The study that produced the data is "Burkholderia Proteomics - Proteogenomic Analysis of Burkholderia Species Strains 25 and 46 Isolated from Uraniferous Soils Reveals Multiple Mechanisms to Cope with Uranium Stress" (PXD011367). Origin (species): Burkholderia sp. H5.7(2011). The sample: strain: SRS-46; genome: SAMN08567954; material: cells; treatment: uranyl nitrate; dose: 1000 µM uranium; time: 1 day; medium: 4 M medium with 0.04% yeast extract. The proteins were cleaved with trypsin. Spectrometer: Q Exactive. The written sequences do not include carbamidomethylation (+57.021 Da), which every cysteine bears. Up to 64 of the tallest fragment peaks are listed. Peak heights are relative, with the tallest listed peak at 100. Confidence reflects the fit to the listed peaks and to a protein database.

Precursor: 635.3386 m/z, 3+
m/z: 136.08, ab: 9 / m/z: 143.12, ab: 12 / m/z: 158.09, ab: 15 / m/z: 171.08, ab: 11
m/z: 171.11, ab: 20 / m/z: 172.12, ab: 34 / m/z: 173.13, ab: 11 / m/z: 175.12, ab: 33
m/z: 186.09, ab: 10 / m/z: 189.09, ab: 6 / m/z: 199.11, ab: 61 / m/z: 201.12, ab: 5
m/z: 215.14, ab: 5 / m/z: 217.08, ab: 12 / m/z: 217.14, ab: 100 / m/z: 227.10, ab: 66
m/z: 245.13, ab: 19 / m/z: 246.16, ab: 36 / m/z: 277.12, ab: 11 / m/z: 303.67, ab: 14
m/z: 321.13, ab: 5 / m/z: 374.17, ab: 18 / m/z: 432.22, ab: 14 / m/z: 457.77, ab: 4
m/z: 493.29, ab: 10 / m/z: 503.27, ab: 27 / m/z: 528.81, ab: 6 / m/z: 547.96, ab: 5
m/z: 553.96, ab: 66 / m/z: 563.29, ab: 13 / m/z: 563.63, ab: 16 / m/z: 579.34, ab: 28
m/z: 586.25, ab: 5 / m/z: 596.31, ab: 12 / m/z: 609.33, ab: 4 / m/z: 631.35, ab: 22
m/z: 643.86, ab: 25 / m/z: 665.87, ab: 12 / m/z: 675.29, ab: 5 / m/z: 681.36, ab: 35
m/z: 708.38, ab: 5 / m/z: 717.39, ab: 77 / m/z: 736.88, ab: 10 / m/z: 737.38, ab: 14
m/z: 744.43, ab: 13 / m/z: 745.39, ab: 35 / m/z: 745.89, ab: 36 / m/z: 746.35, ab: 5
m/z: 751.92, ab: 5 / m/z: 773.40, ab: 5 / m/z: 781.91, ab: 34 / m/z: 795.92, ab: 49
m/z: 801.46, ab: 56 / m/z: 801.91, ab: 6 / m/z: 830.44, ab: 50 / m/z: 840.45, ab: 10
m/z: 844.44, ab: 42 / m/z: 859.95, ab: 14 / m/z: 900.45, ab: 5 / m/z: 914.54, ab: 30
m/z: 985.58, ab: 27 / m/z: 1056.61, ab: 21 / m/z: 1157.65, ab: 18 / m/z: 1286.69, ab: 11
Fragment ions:
143.12	internal LG-CO
158.09	y_1-NH3+
171.11	internal LG
175.12	y_1+
199.11	internal PE-CO
217.14	a_2+
227.10	internal PE
245.13	b_2+
246.16	y_2+
277.12	internal EF
374.17	internal PEF
432.22	y_4+
457.77	y_9++
493.29	y_10++
528.81	y_11++
553.96	y_16+++
579.34	y_12++
631.35	y_6+
643.86	y_13++
708.38	y_14-H2O++
717.39	y_14++
744.43	y_7+
773.40	y_15-NH3++
781.91	y_15++
801.46	y_8+
830.44	y_16++
914.54	y_9+
985.58	y_10+
1056.61	y_11+
1157.65	y_12+
1286.69	y_13+
Suggested sequence: MLPEFETAALGLKAGEAR [99%]
Modified residues: none; Monoisotopic mass: 1902.9873 Da; Precursor mass error: +3.5 ppm; Explained intensity: 65%; Bond coverage: 14 of 17; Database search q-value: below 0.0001; Neutral mass: 1902.994 Da; Order not shown by the fragments: M1-L2, K13-A14, G15-E16